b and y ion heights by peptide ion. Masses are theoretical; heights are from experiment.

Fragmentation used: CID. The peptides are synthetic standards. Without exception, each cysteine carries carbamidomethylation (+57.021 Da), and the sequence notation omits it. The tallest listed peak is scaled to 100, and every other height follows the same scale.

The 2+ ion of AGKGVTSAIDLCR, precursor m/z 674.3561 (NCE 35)
935.46 <100%> "y8"
1091.55 <59%> "y10"
834.41 <44%> "y7"
610.33 <44%> "y11++"
448.23 <38%> "y3"
413.25 <36%> "b5"
900.48 <27%> "b10"
563.26 <24%> "y4"
747.38 <21%> "y6"
1034.53 <18%> "y9"
514.30 <15%> "b6"
785.45 <14%> "b9"
601.33 <12%> "b7"
638.84 <10%> "y12++"
314.18 <8%> "b4"
257.16 <6%> "b3"
1013.56 <4%> "b11"
335.15 <4%> "y2"
1173.59 <4%> "b12"
546.28 <2%> "y10++"
468.23 <1%> "y8++"
676.34 <1%> "y5"
1219.65 <1%> "y11"
517.77 <1%> "y9++"
374.19 <1%> "y6++"
301.17 <1%> "b7++"
507.28 <1%> "b11++"
393.23 <1%> "b9++"

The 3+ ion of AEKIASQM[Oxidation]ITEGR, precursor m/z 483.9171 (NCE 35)
462.23 <100%> "y4"
625.33 <35%> "y11++"
575.31 <32%> "y5"
469.22 <27%> "y8++"
361.18 <24%> "y3"
361.68 <24%> "y6++"
438.22 <22%> "b8++"
513.30 <19%> "b5"
494.76 <16%> "b9++"
722.35 <12%> "y6"
561.28 <10%> "y10++"
728.39 <9%> "b7"
442.27 <9%> "b4"
201.09 <9%> "b2"
364.70 <8%> "b7++"
232.14 <8%> "y2"
875.43 <7%> "b8"
545.28 <7%> "b10++"
600.34 <6%> "b6"
425.71 <6%> "y7++"
689.85 <6%> "y12++"
329.18 <5%> "b3"
504.74 <4%> "y9++"
609.81 <4%> "b11++"
288.16 <3%> "y5++"
175.12 <1%> "y1"
988.51 <1%> "b9"
638.32 <1%> "b12++"
300.67 <1%> "b6++"
257.16 <1%> "b5++"
181.10 <1%> "y3++"
165.09 <1%> "b3++"
1121.56 <1%> "y10"
850.41 <1%> "y7"
937.44 <1%> "y8"
1008.48 <1%> "y9"

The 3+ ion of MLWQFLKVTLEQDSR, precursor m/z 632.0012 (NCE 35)
825.44 <100%> "y13++"
747.36 <37%> "y6"
574.32 <33%> "b9++"
505.24 <32%> "y4"
262.15 <26%> "y2"
668.37 <25%> "y11++"
732.40 <22%> "y12++"
819.42 <20%> "b6"
695.38 <15%> "b11++"
848.41 <14%> "y7"
816.93 <13%> "b13++"
881.98 <13%> "y14++"
538.29 <12%> "y9++"
947.48 <11%> "y8"
947.52 <11%> "b7"
377.18 <11%> "y3"
424.71 <11%> "y7++"
474.24 <10%> "y8++"
474.26 <10%> "b7++"
523.80 <9%> "b8++"
245.13 <9%> "b2"
1046.59 <8%> "b8"
759.41 <8%> "b12++"
594.83 <8%> "y10++"
374.19 <7%> "y6++"
1147.63 <6%> "b9"
559.27 <6%> "b4"
706.34 <6%> "b5"
431.21 <5%> "b3"
1260.72 <2%> "b10"
253.12 <1%> "y4++"
317.64 <1%> "y5++"
1389.76 <1%> "b11"
1075.57 <1%> "y9"
189.09 <1%> "y3++"
1335.73 <1%> "y11"

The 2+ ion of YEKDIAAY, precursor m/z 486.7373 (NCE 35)
791.39 <100%> "b7"
182.08 <53%> "y1"
680.36 <44%> "y6"
720.36 <39%> "b6"
253.12 <25%> "y2"
396.20 <22%> "b7++"
293.11 <19%> "b2"
649.32 <9%> "b5"
324.16 <4%> "y3"
809.40 <3%> "y7"
405.21 <1%> "y7++"
421.21 <1%> "b3"
536.24 <1%> "b4"
552.27 <1%> "y5"
360.68 <1%> "b6++"
437.24 <1%> "y4"
325.16 <1%> "b5++"
340.68 <1%> "y6++"

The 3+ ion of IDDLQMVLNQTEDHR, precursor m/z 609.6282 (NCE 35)
799.88 <100%> "y13++"
857.40 <64%> "y14++"
685.83 <31%> "y11++"
621.80 <20%> "y10++"
742.37 <13%> "y12++"
556.25 <8%> "y4"
556.28 <8%> "y9++"
229.12 <7%> "b2"
506.74 <7%> "y8++"
344.15 <7%> "b3"
585.29 <3%> "b5"
450.20 <3%> "y7++"
457.23 <3%> "b4"
815.40 <2%> "b7"
657.30 <2%> "y5"
312.18 <2%> "y2"
899.40 <1%> "y7"
1012.48 <1%> "y8"
928.48 <1%> "b8"
716.33 <1%> "b6"
785.35 <1%> "y6"
427.20 <1%> "y3"
175.12 <1%> "y1"
329.15 <1%> "y5++"
393.18 <1%> "y6++"
1400.67 <1%> "b12"
1111.55 <1%> "y9"
1042.52 <1%> "b9"
1170.58 <1%> "b10"
1515.70 <1%> "b13"
1242.59 <1%> "y10"

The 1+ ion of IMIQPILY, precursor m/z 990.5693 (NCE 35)
809.50 <100%> "b7"
505.30 <66%> "y4"
696.41 <35%> "b6"
633.36 <10%> "y5"
486.27 <6%> "b4"
583.33 <5%> "b5"
746.44 <5%> "y6"
295.17 <2%> "y2"
358.22 <2%> "b3"
408.25 <1%> "y3"
877.49 <1%> "y7"

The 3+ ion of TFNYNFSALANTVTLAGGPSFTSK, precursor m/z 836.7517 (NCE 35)
780.39 <100%> "y8"
723.37 <55%> "y7"
851.43 <42%> "y9"
666.35 <30%> "y6"
1065.56 <22%> "y11"
787.34 <13%> "b6"
782.42 <11%> "y16++"
1129.53 <11%> "b10"
1058.49 <10%> "b9"
964.51 <9%> "y10"
725.88 <8%> "y15++"
945.41 <8%> "b8"
335.19 <6%> "y3"
640.27 <6%> "b5"
1073.54 <5%> "y21++"
861.46 <5%> "y18++"
582.82 <5%> "y12++"
690.36 <5%> "y14++"
526.23 <4%> "b4"
482.26 <4%> "y4"
934.99 <4%> "y19++"
992.01 <3%> "y20++"
1443.69 <3%> "b13"
874.37 <3%> "b7"
1164.63 <3%> "y12"
1243.57 <3%> "b11"
1344.62 <3%> "b12"
1544.74 <2%> "b14"
569.29 <2%> "y5"
533.28 <2%> "y11++"
1728.86 <1%> "b16"
249.12 <1%> "b2"
1379.72 <1%> "y14"
633.34 <1%> "y13++"
1657.82 <1%> "b15"
362.19 <1%> "y7++"
1265.67 <1%> "y13"
426.22 <1%> "y9++"
1721.91 <1%> "y18"
363.17 <1%> "b3"
1785.88 <1%> "b17"
390.70 <1%> "y8++"
285.15 <1%> "y5++"
1450.75 <1%> "y15"

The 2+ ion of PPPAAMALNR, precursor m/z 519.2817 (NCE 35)
470.76 <100%> "y9++"
422.23 <32%> "y8++"
843.45 <30%> "y8"
675.36 <8%> "y6"
604.32 <4%> "y5"
473.28 <4%> "y4"
195.11 <3%> "b2"
746.40 <3%> "y7"
940.50 <3%> "y9"
434.24 <2%> "b5"
402.25 <2%> "y3"
363.20 <1%> "b4"
636.32 <1%> "b7"
565.28 <1%> "b6"
749.40 <1%> "b8"
175.12 <1%> "y1"
289.16 <1%> "y2"
863.44 <1%> "b9"
292.17 <1%> "b3"
338.18 <1%> "y6++"

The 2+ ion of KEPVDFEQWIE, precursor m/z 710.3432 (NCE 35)
636.82 <100%> "b10++"
1159.54 <35%> "b9"
580.27 <19%> "b9++"
973.46 <17%> "b8"
1162.54 <16%> "y9"
454.27 <11%> "b4"
845.40 <11%> "b7"
569.29 <10%> "b5"
261.14 <10%> "y2"
1272.63 <9%> "b10"
575.28 <6%> "y4"
966.42 <5%> "y7"
447.22 <5%> "y3"
851.39 <4%> "y6"
258.14 <3%> "b2"
716.36 <3%> "b6"
487.23 <2%> "b8++"
355.20 <1%> "b3"
423.21 <1%> "b7++"
1291.58 <1%> "y10"
1065.49 <1%> "y8"
285.15 <1%> "b5++"

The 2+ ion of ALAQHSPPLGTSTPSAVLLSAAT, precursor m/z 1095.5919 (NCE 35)
921.51 <100%> "b19++"
1261.65 <70%> "b13"
965.03 <67%> "b20++"
929.53 <57%> "y10"
864.97 <55%> "b18++"
1615.84 <53%> "b17"
903.98 <41%> "y19++"
1728.93 <36%> "b18"
915.50 <30%> "b9"
608.32 <26%> "b6"
1516.78 <24%> "b16"
462.26 <24%> "y5"
1073.57 <23%> "b11"
972.53 <22%> "b10"
1582.87 <18%> "y17"
1842.01 <13%> "b19"
1030.58 <12%> "y11"
1275.68 <12%> "y14"
1160.61 <12%> "b12"
575.34 <11%> "y6"
808.43 <10%> "b17++"
968.01 <9%> "y20++"
1445.74 <7%> "b15"
674.41 <5%> "y7"
1218.66 <5%> "y13"
705.37 <5%> "b7"
521.28 <5%> "b5"
1669.90 <4%> "y18"
832.48 <3%> "y9"
758.89 <3%> "b16++"
723.37 <3%> "b15++"
679.86 <3%> "b14++"
802.42 <2%> "b8"
1485.82 <2%> "y16"
1117.61 <2%> "y12"
384.22 <2%> "b4"
745.45 <2%> "y8"
537.29 <2%> "b11++"
1806.96 <1%> "y19"
1388.76 <1%> "y15"
1929.04 <1%> "b20"
349.17 <1%> "y4"
1358.71 <1%> "b14"
631.33 <1%> "b13++"

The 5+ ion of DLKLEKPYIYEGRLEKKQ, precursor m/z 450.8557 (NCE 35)
494.28 <100%> "b8++"
494.28 <100%> "y8++"
575.81 <63%> "y9++"
429.76 <50%> "y7++"
550.82 <41%> "b9++"
551.31 <41%> "y13+++"
384.21 <34%> "y9+++"
599.34 <28%> "b5"
421.90 <24%> "b10+++"
421.91 <24%> "y10+++"
508.61 <24%> "y12+++"
286.84 <20%> "y7+++"
412.75 <19%> "b7++"
632.35 <17%> "b10++"
632.36 <17%> "y10++"
616.67 <14%> "b15+++"
147.08 <12%> "y1"
594.32 <12%> "y14+++"
229.12 <11%> "b2"
403.27 <7%> "y3"
532.31 <7%> "y4"
357.21 <7%> "b3"
470.30 <7%> "b4"
364.22 <6%> "b6++"
202.14 <6%> "y3++"
483.93 <6%> "b12+++"
573.65 <5%> "b14+++"
696.87 <5%> "b11++"
464.92 <5%> "b11+++"
713.89 <5%> "y11++"
243.15 <4%> "b6+++"
674.72 <4%> "y16+++"
476.26 <4%> "y11+++"
323.20 <3%> "y5++"
329.86 <3%> "b8+++"
329.86 <3%> "y8+++"
275.17 <3%> "y2"
275.50 <3%> "b7+++"
535.96 <3%> "b13+++"
727.43 <2%> "b6"
762.41 <2%> "y12++"
401.25 <2%> "y6++"
659.37 <2%> "b16+++"
712.41 <2%> "y17+++"
803.44 <2%> "b13++"
300.17 <2%> "b5++"
702.06 <2%> "b17+++"
179.11 <2%> "b3++"
235.65 <2%> "b4++"
138.09 <1%> "y2++"
924.50 <1%> "b15++"
725.38 <1%> "b12++"
824.49 <1%> "b7"
858.52 <1%> "y7"
801.49 <1%> "y6"
215.80 <1%> "y5+++"
988.55 <1%> "b16++"
135.09 <1%> "y3+++"
826.46 <1%> "y13++"
987.55 <1%> "b8"
987.56 <1%> "y8"
1100.64 <1%> "b9"
178.11 <1%> "y4+++"

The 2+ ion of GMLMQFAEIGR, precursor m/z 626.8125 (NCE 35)
692.37 <100%> "y6"
820.43 <94%> "y7"
532.78 <88%> "y9++"
545.30 <82%> "y5"
1021.48 <73%> "b9"
474.27 <67%> "y4"
951.47 <56%> "y8"
779.36 <52%> "b7"
345.22 <46%> "y3"
561.25 <45%> "b5"
232.14 <39%> "y2"
908.40 <38%> "b8"
708.32 <37%> "b6"
302.15 <37%> "b3"
433.19 <24%> "b4"
476.24 <21%> "y8++"
1064.56 <16%> "y9"
598.30 <14%> "y10++"
1078.51 <13%> "b10"
410.72 <6%> "y7++"
189.07 <5%> "b2"
273.16 <1%> "y5++"
175.12 <1%> "y1"